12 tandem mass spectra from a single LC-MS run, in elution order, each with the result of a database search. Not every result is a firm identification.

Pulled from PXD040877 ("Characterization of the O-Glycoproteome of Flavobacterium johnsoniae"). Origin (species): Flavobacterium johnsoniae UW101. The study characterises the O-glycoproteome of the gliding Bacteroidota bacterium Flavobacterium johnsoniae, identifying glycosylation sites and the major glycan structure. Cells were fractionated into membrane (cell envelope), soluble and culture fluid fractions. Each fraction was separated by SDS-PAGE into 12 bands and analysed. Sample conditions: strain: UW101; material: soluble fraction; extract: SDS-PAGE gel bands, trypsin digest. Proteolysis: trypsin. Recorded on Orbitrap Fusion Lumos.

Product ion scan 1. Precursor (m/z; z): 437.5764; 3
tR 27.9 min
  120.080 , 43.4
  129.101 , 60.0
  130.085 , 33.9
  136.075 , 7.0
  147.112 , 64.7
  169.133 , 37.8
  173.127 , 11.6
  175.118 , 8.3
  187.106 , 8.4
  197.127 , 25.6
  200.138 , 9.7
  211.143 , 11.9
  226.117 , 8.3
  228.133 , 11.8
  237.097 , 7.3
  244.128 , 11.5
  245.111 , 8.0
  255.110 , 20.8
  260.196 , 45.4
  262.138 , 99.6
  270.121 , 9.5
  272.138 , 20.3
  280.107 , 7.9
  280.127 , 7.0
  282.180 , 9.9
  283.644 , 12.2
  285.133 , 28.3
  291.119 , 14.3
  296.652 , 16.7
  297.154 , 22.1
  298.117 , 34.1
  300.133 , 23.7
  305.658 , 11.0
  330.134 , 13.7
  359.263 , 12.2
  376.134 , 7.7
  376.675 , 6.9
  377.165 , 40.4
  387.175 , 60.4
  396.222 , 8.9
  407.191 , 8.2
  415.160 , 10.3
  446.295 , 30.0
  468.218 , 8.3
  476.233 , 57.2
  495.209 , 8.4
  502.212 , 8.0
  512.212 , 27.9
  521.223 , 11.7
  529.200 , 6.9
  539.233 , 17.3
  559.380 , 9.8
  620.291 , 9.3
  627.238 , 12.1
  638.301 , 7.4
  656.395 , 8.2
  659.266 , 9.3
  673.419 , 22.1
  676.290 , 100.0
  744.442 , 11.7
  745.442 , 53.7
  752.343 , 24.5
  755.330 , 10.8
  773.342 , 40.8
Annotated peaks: imm F 120.080 | y1-H2O+ 129.101 | y1-NH3+ 130.085 | y1+ 147.112 | y2+ 260.196 | b4++ 270.121 | b2+ 285.133 | y3+ 359.263 | b6++ 376.675 | y4+ 446.295 | b8-NH3++ 468.218 | b4-H2O+ 521.223 | b4+ 539.233 | y5+ 559.380 | b5-H2O+ 620.291 | b5+ 638.301 | y6-NH3+ 656.395 | y6+ 673.419 | b6+ 752.343
Proposed sequence: FHH[+15.9949]TVNLSVLK, probability 0.70
Neutral mass: 1309.707 Da

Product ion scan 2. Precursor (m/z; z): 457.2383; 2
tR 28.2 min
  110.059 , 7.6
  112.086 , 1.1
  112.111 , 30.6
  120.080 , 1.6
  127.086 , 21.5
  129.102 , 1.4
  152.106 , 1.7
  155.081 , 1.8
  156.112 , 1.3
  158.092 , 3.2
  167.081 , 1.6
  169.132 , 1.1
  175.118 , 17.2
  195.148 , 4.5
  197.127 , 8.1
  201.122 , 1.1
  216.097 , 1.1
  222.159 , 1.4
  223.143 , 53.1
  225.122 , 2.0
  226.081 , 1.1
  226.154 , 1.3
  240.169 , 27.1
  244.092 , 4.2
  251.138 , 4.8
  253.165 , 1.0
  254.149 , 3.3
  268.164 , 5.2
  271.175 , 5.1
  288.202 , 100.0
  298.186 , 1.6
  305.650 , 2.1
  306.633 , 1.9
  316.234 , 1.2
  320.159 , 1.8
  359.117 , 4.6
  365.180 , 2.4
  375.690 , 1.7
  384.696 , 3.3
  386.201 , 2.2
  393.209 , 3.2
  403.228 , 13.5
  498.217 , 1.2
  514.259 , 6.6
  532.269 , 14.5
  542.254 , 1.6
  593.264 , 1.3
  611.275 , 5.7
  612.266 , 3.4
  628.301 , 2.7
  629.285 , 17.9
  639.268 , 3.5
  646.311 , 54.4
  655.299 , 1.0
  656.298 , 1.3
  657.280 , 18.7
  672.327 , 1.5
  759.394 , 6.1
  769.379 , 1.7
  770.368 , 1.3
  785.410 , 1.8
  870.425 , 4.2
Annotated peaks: imm R-NH3 112.086 | a1+ 127.086 | b1+ 155.081 | y1-NH3+ 158.092 | y1+ 175.118 | internal NE-CO 216.097 | internal NE-H2O 226.081 | a2+ 240.169 | internal NE 244.092 | b2-NH3+ 251.138 | b2+ 268.164 | y2-NH3+ 271.175 | y2+ 288.202 | internal NED 359.117 | b3-NH3+ 365.180 | y3-NH3+ 386.201 | y3+ 403.228 | y4-H2O+ 514.259 | y4+ 532.269 | y5-H2O+ 628.301 | y5-NH3+ 629.285 | y5+ 646.311 | y6+ 759.394
Proposed sequence: [+26.0157]-QLNEDLR, probability 0.90
Bond coverage: 6 of 6 | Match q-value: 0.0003 | Neutral mass: 912.462 Da

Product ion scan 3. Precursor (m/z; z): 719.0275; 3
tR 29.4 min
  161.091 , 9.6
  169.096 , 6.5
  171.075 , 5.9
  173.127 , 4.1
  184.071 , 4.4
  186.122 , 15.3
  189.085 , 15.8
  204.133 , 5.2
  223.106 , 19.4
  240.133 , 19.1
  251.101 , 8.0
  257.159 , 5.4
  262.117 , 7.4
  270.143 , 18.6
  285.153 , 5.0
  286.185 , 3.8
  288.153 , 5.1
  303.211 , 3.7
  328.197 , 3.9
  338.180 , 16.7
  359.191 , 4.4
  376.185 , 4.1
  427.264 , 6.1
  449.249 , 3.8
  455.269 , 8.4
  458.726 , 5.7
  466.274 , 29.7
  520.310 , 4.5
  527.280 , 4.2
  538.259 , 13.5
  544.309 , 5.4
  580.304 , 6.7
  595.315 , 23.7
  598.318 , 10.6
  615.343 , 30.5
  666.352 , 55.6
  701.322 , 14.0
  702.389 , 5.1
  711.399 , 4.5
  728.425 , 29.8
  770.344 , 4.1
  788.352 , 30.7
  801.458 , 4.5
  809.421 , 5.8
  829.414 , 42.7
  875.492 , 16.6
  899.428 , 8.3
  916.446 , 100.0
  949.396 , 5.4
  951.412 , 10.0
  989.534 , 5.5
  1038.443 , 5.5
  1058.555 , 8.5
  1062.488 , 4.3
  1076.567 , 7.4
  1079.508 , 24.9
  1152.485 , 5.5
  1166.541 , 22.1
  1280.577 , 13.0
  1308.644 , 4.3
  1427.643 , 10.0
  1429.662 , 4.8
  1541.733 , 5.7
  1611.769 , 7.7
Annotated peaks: a2+ 161.091 | b2-H2O+ 171.075 | b2+ 189.085 | internal SY-CO 223.106 | internal SY 251.101 | internal AK[+57.0215] 257.159 | internal FN 262.117 | b3-H2O+ 270.143 | y2-NH3+ 286.185 | b3+ 288.153 | y2+ 303.211 | internal AK[+57.0215]A 328.197 | b4+ 359.191 | internal VAK[+57.0215]A 427.264 | y3-NH3+ 449.249 | y7++ 458.726 | y3+ 466.274 | b5-NH3+ 527.280 | b5+ 544.309 | y4+ 595.315 | b6-NH3+ 598.318 | b6+ 615.343 | y5+ 666.352 | b7-NH3+ 711.399 | b7+ 728.425 | y6+ 829.414 | b8+ 875.492 | y7-NH3+ 899.428 | y7+ 916.446 | b9+ 989.534 | b10-H2O+ 1058.555 | y8-NH3+ 1062.488 | b10+ 1076.567 | y8+ 1079.508 | y9+ 1166.541 | y10+ 1280.577 | b12-H2O+ 1308.644 | y11+ 1427.643 | y13+ 1611.769
Proposed sequence: STVAK[+57.0215]ALFNSYSYAEYRK, probability 0.90
Bond coverage: 15 of 17 | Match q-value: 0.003 | Neutral mass: 2154.061 Da

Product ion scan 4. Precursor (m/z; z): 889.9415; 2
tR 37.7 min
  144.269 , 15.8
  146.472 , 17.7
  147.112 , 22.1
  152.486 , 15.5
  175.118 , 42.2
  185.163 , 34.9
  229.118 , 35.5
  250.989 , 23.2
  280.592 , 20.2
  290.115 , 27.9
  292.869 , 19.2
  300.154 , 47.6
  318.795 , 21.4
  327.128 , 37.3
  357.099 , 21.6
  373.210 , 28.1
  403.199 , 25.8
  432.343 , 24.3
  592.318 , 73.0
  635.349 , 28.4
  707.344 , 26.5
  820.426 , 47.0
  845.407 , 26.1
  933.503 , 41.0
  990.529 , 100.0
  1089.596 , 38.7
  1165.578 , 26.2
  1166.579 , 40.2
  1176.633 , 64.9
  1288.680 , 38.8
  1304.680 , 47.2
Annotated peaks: y1+ 175.118 | internal ID 229.118 | b3+ 290.115 | y4+ 592.318 | y5+ 707.344 | y6+ 820.426 | y7+ 933.503 | y8+ 990.529 | y9+ 1089.596 | y10+ 1176.633 | y11+ 1304.680
Proposed sequence: AAM[+15.9949]GQQSVGIIDNW[+3.9949]LR, probability 0.85
Bond coverage: 10 of 15 | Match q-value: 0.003 | Neutral mass: 1777.868 Da

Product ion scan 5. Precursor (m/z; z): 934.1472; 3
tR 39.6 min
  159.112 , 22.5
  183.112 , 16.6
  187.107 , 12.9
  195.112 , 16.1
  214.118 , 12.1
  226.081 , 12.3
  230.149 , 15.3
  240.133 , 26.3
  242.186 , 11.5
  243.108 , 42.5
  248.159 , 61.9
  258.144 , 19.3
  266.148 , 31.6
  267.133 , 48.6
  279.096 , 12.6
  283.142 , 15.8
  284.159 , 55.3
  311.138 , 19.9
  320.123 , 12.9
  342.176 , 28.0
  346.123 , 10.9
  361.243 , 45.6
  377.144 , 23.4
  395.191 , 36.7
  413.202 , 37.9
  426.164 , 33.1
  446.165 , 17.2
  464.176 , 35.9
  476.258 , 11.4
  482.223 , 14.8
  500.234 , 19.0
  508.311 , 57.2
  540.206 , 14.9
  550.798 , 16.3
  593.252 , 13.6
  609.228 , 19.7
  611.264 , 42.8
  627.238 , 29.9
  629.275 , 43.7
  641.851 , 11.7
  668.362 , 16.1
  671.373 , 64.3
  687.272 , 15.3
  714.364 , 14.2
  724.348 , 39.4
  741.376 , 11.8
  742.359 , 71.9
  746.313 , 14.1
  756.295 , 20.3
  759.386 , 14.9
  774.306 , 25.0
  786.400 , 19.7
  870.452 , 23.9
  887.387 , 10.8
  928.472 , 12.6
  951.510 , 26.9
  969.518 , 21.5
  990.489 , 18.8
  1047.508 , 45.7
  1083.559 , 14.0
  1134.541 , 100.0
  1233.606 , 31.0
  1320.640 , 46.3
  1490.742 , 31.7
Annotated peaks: internal SV-CO 159.112 | internal SV 187.107 | internal VN 214.118 | y2-H2O+ 230.149 | internal KE-H2O 240.133 | internal LK 242.186 | internal NQ 243.108 | y2+ 248.159 | internal KE 258.144 | b2-H2O+ 266.148 | b2-NH3+ 267.133 | internal DY 279.096 | internal YF-CO 283.142 | b2+ 284.159 | internal YF 311.138 | internal GFD 320.123 | internal VNQ 342.176 | internal ESE 346.123 | y3+ 361.243 | internal GGFD 377.144 | b3-H2O+ 395.191 | b3+ 413.202 | internal FDY 426.164 | b8-H2O++ 476.258 | b4-H2O+ 482.223 | b4+ 500.234 | y4+ 508.311 | b5-H2O+ 611.264 | b5+ 629.275 | y5+ 671.373 | a6+ 714.364 | b6-H2O+ 724.348 | b6+ 742.359 | y6+ 786.400 | b7+ 870.452 | prec-NH3+++ 928.472 | b8-H2O+ 951.510 | b8+ 969.518 | y8+ 990.489 | y9+ 1047.508 | b9+ 1083.559 | y10+ 1134.541 | y11+ 1233.606 | y12+ 1320.640 | y14+ 1490.742
Proposed sequence: [+26.0157]-EKESELKVNQVGLSVSGGFDYFITK, probability 0.90
Bond coverage: 19 of 24 | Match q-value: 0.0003 | Neutral mass: 2799.420 Da

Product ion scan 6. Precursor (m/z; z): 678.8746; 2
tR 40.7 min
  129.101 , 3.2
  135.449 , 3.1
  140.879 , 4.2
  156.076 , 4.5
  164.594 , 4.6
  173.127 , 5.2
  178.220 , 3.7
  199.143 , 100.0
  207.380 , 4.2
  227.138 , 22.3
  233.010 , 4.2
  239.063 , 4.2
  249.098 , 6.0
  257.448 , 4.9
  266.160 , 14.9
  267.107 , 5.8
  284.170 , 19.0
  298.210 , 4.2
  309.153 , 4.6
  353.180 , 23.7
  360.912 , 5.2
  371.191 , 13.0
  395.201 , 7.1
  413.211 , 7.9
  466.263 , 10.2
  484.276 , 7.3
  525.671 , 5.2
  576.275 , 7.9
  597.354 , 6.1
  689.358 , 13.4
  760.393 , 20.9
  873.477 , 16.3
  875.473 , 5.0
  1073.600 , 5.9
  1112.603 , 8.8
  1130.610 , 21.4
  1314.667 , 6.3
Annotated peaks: y1-H2O+ 129.101 | a2+ 199.143 | b2+ 227.138 | internal EH-H2O 249.098 | y2-H2O+ 266.160 | internal EH 267.107 | y2+ 284.170 | internal LIA 298.210 | b4-H2O+ 353.180 | b4+ 371.191 | y3-H2O+ 395.201 | y3+ 413.211 | b5-H2O+ 466.263 | b5+ 484.276 | y4+ 576.275 | b6+ 597.354 | y5+ 689.358 | y6+ 760.393 | y7+ 873.477 | y10-H2O+ 1112.603 | y10+ 1130.610
Proposed sequence: [+26.0157]-SLGSLIALYEHK, probability 0.85
Bond coverage: 8 of 11 | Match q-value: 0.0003 | Neutral mass: 1355.735 Da

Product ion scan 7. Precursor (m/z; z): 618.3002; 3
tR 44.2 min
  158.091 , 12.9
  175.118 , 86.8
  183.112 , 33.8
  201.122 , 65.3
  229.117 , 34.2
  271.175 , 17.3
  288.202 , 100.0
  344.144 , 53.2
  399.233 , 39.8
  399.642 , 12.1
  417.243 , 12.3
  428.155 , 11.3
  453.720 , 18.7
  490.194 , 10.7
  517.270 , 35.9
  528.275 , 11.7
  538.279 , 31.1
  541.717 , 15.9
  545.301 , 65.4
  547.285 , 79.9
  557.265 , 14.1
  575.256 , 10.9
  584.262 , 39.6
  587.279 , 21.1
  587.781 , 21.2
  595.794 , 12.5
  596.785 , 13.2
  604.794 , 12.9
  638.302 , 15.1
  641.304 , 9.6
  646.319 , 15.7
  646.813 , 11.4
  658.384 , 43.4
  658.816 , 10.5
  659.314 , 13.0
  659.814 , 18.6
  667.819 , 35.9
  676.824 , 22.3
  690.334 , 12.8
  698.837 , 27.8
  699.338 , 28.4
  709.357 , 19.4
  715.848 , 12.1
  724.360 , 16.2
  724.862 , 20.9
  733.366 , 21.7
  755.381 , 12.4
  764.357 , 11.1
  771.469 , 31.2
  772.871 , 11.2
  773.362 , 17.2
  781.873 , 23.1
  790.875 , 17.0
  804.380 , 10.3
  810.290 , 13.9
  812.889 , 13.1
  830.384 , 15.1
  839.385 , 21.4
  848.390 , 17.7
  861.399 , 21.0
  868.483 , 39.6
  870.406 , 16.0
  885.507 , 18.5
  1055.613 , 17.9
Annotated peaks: y1-NH3+ 158.091 | y1+ 175.118 | a2+ 201.122 | b2+ 229.117 | y2-NH3+ 271.175 | y2+ 288.202 | b3+ 344.144 | y3-H2O+ 399.233 | y3+ 417.243 | y4-NH3+ 528.275 | y4+ 545.301 | y10-H2O++ 595.794 | y10++ 604.794 | y11-H2O++ 646.319 | y11-NH3++ 646.813 | y5+ 658.384 | y12++ 698.837 | y12++ M+1 699.338 | y13++ 755.381 | y6+ 771.469 | y14-NH3++ 804.380 | y14++ 812.889 | y15-H2O++ 861.399 | y7-NH3+ 868.483 | y15++ 870.406 | y7+ 885.507 | y9+ 1055.613
Proposed sequence: LDDISTDGLNLIQEIR and a calcium ion in place of two protons (+37.947 Da), position not fixed by the fragments, probability 0.90
Neutral mass: 1851.879 Da

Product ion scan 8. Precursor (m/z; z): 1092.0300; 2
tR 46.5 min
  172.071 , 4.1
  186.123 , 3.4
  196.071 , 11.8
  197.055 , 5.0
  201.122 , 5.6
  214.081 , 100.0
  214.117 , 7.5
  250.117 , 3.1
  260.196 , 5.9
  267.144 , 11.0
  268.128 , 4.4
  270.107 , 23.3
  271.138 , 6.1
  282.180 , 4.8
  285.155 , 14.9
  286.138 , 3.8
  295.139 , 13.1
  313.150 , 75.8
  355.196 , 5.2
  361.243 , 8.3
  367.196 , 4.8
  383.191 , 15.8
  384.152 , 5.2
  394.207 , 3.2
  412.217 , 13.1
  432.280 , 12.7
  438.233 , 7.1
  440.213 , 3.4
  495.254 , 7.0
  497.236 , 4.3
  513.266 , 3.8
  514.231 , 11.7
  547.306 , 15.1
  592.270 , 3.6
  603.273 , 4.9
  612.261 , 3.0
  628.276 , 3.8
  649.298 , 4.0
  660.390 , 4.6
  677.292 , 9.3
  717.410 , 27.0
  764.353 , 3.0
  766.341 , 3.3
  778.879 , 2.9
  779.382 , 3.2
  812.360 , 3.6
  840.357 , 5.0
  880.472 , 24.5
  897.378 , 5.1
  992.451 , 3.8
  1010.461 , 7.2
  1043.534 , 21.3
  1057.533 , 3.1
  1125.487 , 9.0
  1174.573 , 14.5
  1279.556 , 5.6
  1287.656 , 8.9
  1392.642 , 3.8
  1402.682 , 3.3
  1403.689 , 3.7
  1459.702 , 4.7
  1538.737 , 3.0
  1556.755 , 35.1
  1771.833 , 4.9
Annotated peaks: internal NV-CO 186.123 | b2-H2O+ 196.071 | b2-NH3+ 197.055 | internal VT 201.122 | b2+ 214.081 | internal NV 214.117 | y2+ 260.196 | internal PGD 270.107 | a3+ 285.155 | internal GDL 286.138 | b3-H2O+ 295.139 | b3+ 313.150 | y3+ 361.243 | internal PGDL 383.191 | internal YYG 384.152 | b4-H2O+ 394.207 | b4+ 412.217 | y4+ 432.280 | b5-H2O+ 495.254 | internal YYGI 497.236 | b5+ 513.266 | internal PGDLM 514.231 | y5+ 547.306 | y6+ 660.390 | internal PGDLMY 677.292 | y7+ 717.410 | b8-NH3+ 764.353 | y14++ 778.879 | y14++ M+1 779.382 | y8+ 880.472 | y9+ 1043.534 | y10+ 1174.573 | y11+ 1287.656 | y12+ 1402.682 | y12+ M+1 1403.689 | y13+ 1459.702 | y14-H2O+ 1538.737 | y14+ 1556.755 | y16+ 1771.833
Proposed sequence: [+42.0106]-GNVVTNPGDLMYYGIDATIK, probability 0.75
Neutral mass: 2182.045 Da

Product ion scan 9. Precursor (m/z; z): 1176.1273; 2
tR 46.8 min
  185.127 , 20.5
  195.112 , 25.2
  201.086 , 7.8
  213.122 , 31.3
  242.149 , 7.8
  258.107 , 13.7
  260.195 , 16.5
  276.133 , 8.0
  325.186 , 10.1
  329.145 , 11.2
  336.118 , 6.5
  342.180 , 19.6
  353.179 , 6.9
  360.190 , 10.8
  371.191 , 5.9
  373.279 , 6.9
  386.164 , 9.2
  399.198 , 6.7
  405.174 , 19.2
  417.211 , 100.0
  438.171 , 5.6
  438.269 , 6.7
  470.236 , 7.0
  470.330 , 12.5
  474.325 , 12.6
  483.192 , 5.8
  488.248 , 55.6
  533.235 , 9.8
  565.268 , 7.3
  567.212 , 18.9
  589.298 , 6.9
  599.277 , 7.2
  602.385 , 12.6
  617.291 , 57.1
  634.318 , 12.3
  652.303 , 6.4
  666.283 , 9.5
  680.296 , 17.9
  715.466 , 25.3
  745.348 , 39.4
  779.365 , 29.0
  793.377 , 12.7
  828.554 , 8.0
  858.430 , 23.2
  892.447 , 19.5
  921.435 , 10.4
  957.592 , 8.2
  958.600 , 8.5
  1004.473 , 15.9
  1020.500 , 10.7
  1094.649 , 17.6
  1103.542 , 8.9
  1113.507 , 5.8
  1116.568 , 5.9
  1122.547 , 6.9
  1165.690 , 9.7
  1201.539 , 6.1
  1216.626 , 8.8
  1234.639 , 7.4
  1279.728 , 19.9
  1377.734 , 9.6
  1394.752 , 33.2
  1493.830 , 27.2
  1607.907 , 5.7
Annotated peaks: a2+ 185.127 | b2-H2O+ 195.112 | internal AE 201.086 | b2+ 213.122 | internal QI 242.149 | internal EQ 258.107 | y2+ 260.195 | internal FGA 276.133 | internal AEQ 329.145 | b3-H2O+ 342.180 | internal EQI-H2O 353.179 | b3+ 360.190 | internal EQI 371.191 | y3+ 373.279 | internal GAEQ 386.164 | b4-H2O+ 399.198 | internal FGAE 405.174 | b4+ 417.211 | internal DNAH 438.171 | b5-H2O+ 470.236 | y4+ 474.325 | b5+ 488.248 | a6+ 589.298 | b6-H2O+ 599.277 | y5+ 602.385 | b6+ 617.291 | y6+ 715.466 | b7+ 745.348 | y7+ 828.554 | b8+ 858.430 | y8+ 957.592 | y8+ M+1 958.600 | y9+ 1094.649 | y10+ 1165.690 | y11+ 1279.728 | y12-NH3+ 1377.734 | y12+ 1394.752 | y13+ 1493.830
Proposed sequence: [+26.0157]-VSFGAEQIVDNAHEIIQTLIK, probability 0.90
Bond coverage: 18 of 20 | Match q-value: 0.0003 | Neutral mass: 2350.240 Da

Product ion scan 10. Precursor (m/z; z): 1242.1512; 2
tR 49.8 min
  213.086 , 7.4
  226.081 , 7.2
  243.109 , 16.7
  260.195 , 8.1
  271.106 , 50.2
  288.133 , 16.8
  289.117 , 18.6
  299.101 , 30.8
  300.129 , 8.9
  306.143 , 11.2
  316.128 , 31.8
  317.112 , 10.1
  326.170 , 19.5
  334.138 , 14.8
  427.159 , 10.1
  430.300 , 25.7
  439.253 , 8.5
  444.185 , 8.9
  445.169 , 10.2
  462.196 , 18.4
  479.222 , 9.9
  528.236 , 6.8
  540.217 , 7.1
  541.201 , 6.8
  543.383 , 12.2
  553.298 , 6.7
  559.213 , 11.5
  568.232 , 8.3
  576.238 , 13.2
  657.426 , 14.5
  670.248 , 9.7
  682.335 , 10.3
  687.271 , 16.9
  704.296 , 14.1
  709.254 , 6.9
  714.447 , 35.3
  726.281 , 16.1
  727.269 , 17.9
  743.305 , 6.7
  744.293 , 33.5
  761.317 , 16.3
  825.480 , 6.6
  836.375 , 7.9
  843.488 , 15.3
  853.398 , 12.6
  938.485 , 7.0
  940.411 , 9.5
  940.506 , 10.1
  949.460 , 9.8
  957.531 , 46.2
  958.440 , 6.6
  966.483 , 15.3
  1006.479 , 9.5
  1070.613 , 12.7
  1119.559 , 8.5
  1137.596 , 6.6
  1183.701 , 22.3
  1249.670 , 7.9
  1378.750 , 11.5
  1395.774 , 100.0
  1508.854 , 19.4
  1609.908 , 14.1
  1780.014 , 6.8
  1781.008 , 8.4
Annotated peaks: internal PD 213.086 | internal QN 243.109 | y2+ 260.195 | internal NQG 300.129 | a2+ 306.143 | b2-H2O+ 316.128 | b2-NH3+ 317.112 | internal LPD 326.170 | b2+ 334.138 | y4+ 430.300 | internal LPDL 439.253 | b3-H2O+ 444.185 | b3-NH3+ 445.169 | b3+ 462.196 | y5+ 543.383 | internal PDLIN 553.298 | b4-NH3+ 559.213 | b4+ 576.238 | y6+ 657.426 | internal PDLINE 682.335 | b5-NH3+ 687.271 | b5+ 704.296 | y7+ 714.447 | b6-H2O+ 743.305 | b6-NH3+ 744.293 | b6+ 761.317 | y8-H2O+ 825.480 | y8+ 843.488 | y9-NH3+ 940.506 | y9+ 957.531 | y10+ 1070.613 | y11+ 1183.701 | y13-NH3+ 1378.750 | y13+ 1395.774 | y14+ 1508.854 | y15+ 1609.908 | y17+ 1780.014 | y17+ M+1 1781.008
Proposed sequence: [+42.0106]-QYQNQGLTLPDLINEGNLGLIK, probability 0.80
Neutral mass: 2482.288 Da

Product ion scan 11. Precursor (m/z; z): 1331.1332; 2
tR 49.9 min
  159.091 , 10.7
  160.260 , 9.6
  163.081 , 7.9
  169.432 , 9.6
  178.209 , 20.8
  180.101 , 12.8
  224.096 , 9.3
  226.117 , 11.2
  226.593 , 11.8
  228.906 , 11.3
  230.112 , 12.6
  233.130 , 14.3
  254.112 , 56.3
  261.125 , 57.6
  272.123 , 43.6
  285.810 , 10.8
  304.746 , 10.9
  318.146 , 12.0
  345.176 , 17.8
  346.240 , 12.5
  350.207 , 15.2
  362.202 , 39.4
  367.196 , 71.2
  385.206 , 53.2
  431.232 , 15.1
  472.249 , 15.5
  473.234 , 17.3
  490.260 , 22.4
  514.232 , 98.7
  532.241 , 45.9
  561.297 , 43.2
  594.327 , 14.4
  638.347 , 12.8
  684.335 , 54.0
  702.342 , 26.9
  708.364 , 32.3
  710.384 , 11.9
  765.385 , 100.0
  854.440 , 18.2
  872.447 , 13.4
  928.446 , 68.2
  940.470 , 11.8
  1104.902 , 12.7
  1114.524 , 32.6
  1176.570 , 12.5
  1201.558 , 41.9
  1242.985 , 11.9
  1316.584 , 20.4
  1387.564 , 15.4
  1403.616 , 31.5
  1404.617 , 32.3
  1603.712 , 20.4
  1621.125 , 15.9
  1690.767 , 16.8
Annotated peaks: imm W 159.091 | internal LM[+15.9949]-CO 233.130 | b2-H2O+ 254.112 | internal LM[+15.9949] 261.125 | b2+ 272.123 | internal M[+15.9949]IG 318.146 | y3-NH3+ 345.176 | y3+ 362.202 | b3-H2O+ 367.196 | b3+ 385.206 | internal LM[+15.9949]IG 431.232 | y4-H2O+ 472.249 | y4-NH3+ 473.234 | y4+ 490.260 | b4-H2O+ 514.232 | b4+ 532.241 | y5+ 561.297 | b6-CH4SO+ 638.347 | b6-H2O+ 684.335 | b6+ 702.342 | y6+ 708.364 | y7+ 765.385 | b8-H2O+ 854.440 | b8+ 872.447 | y8+ 928.446 | y9+ 1114.524 | y10+ 1201.558 | y11+ 1316.584 | y12+ 1403.616 | y12+ M+1 1404.617 | y15+ 1690.767
Proposed sequence: [+42.0106]-TQLM[+15.9949]IGLGVSSISDSWYGFAQNTK, probability 0.90
Bond coverage: 16 of 23 | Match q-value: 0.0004 | Neutral mass: 2660.252 Da

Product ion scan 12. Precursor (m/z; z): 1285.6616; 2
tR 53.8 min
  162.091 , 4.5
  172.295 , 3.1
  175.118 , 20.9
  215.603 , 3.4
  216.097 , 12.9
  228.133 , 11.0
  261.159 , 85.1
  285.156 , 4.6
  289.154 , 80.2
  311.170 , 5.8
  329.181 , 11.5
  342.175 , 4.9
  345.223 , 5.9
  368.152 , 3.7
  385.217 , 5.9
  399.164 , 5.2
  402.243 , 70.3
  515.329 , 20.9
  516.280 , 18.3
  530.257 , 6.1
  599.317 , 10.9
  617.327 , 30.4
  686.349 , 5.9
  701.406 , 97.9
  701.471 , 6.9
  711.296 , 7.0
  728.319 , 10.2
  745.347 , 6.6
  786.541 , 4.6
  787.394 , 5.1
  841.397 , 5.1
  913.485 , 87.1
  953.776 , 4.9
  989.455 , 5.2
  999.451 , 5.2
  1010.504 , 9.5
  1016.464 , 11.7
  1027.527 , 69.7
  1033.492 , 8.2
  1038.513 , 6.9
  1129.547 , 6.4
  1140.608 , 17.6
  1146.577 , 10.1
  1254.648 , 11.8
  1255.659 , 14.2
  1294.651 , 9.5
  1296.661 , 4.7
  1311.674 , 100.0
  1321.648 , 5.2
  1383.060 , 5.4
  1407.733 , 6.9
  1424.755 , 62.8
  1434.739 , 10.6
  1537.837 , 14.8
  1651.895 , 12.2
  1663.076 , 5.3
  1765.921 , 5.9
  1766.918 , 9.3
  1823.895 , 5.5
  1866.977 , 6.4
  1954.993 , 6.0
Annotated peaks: a1+ 162.091 | y1+ 175.118 | internal NT 216.097 | internal IN 228.133 | a2+ 261.159 | internal IGN 285.156 | b2+ 289.154 | internal INT-H2O 311.170 | internal INT 329.181 | internal NNI 342.175 | y3+ 345.223 | y4-NH3+ 385.217 | internal PDW 399.164 | y5+ 515.329 | b4+ 516.280 | b5-H2O+ 599.317 | b5+ 617.327 | b6-H2O+ 686.349 | y6+ 701.406 | b7-H2O+ 787.394 | y8+ 913.485 | y9-NH3+ 1010.504 | b9-NH3+ 1016.464 | y9+ 1027.527 | b9+ 1033.492 | b10-NH3+ 1129.547 | y10+ 1140.608 | b10+ 1146.577 | y11+ 1254.648 | y11+ M+1 1255.659 | y12-NH3+ 1294.651 | y12+ 1311.674 | y13-NH3+ 1407.733 | y13+ 1424.755 | y14+ 1537.837 | y15+ 1651.895 | y16+ 1765.921 | y16+ M+1 1766.918 | y17+ 1866.977
Proposed sequence: [+26.0157]-YVINTSTNNIIGNINPDWIGGIR, probability 0.75
Neutral mass: 2569.309 Da